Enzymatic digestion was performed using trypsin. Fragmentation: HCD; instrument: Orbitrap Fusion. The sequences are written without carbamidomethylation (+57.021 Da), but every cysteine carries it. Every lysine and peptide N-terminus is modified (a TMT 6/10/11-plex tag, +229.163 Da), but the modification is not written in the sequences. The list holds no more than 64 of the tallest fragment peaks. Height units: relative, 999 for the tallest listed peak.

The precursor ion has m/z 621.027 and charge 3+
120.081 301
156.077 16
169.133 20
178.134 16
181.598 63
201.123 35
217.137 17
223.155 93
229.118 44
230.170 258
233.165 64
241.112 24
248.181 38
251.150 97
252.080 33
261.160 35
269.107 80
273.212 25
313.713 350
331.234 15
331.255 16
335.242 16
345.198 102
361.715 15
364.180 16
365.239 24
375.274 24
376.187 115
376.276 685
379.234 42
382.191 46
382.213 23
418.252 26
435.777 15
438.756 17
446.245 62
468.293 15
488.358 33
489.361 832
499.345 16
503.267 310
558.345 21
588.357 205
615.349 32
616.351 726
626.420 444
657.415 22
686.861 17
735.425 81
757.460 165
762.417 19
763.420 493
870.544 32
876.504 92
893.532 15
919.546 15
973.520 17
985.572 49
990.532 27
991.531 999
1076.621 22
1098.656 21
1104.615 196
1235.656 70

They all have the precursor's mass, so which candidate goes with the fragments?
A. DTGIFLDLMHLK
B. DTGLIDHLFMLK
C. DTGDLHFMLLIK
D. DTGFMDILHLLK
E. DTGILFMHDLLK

The answer is A, DTGIFLDLMHLK. b and y ions matched to peaks: 20 for A, 7 for B, 6 for C, 6 for D and 9 for E.

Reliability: almost certain
Identified fragments: 991.531 is b7+; 489.361 is y2+; 616.351 is b4+; 376.276 is y1+; 763.420 is b5+; 626.420 is y3+; 313.713 is y3++; 503.267 is b3+; 120.081 is immonium F; 230.170 is whole tag; 588.357 is a4+; 1104.615 is b8+; 757.460 is y4+; 376.187 is internal FLD; 345.198 is b1+; 251.150 is internal HL; 223.155 is internal HL-CO; 876.504 is b6+; 735.425 is a5+; 269.107 is internal MH; 1235.656 is b9+; 233.165 is internal IF-CO; 446.245 is b2+; 985.572 is y6+; 382.191 is internal LMH; 229.118 is internal LD; 379.234 is y4++; 261.160 is internal IF; 201.123 is internal LD-CO; 870.544 is y5+; 615.349 is parent-NH3+++; 418.252 is a2+; 241.112 is internal MH-CO; 1076.621 is a8+; 1098.656 is y7+; 973.520 is b7-H2O+; 686.861 is b10++; 435.777 is y5++